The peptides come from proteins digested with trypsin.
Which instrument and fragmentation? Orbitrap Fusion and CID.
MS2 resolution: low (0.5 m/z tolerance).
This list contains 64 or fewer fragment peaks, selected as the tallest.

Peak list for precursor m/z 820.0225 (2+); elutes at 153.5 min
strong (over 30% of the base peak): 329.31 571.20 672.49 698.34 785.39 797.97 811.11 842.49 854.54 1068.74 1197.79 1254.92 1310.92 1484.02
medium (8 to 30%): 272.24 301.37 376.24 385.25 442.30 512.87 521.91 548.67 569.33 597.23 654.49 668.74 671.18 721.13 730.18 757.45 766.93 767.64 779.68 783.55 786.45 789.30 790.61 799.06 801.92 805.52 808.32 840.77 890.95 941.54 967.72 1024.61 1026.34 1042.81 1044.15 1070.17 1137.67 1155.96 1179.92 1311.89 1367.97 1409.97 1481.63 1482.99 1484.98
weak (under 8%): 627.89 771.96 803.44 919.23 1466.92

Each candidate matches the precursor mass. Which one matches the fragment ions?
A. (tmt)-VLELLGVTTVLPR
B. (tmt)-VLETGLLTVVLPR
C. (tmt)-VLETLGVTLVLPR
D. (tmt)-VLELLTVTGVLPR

Best fit: C
Ion types: b and y; matched: 15 for A, 15 for B, 21 for C and 13 for D.

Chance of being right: 0.99
Fragment assignments: y_2 (272.24); a_1 (301.37); b_1 (329.31); y_3 (385.25); b_2 (442.30); b_3 (571.20); y_5 (597.23); b_4-H2O (654.49); b_4 (672.49); y_6 (698.34); a_5 (757.45); b_5-H2O (767.64); b_5 (785.39); b_5 iso1 (786.45); precursor-H2O 2+ (811.11); b_6 (842.49); y_8 (854.54); b_7 (941.54); y_9 (967.72); b_8-H2O (1024.61); b_8 (1042.81); y_10 (1068.74); b_9-H2O (1137.67); b_9 (1155.96); y_11 (1197.79); b_10 (1254.92); y_12 (1310.92); y_12 iso1 (1311.89); b_11 (1367.97)